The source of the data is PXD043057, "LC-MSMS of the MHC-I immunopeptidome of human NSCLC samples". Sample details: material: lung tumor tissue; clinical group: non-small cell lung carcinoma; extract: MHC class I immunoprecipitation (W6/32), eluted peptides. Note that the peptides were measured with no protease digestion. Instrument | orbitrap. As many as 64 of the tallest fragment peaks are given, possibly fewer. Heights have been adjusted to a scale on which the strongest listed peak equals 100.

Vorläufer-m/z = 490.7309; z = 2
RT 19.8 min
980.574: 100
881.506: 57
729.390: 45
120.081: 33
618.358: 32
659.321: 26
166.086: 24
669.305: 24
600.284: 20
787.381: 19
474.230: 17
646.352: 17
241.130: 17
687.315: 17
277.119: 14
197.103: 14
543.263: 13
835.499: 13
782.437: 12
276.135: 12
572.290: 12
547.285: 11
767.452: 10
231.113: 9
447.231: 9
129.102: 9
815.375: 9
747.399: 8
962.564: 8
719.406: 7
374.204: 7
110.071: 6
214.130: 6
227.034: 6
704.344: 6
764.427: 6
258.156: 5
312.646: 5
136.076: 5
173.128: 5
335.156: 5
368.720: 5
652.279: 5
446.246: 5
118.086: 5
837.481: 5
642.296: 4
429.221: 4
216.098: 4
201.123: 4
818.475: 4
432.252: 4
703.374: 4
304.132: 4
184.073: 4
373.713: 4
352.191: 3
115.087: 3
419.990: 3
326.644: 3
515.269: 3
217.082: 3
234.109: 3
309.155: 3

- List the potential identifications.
  GRNTNGSQF [confident, 99%]

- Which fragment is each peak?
  imm(F): 120.081
y1: 166.086
b2-NH3: 197.103
b2: 214.130
y2-H2O: 276.135
y2-NH3: 277.119
b7-H2O++: 335.156
b4: 429.221
a5: 515.269
b5: 543.263
a6: 572.290
b6: 600.284
a7: 659.321
b7-H2O: 669.305
b7: 687.315
a8: 787.381
b8: 815.375

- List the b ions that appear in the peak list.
  b2, b4, b5, b6, b7 and b8.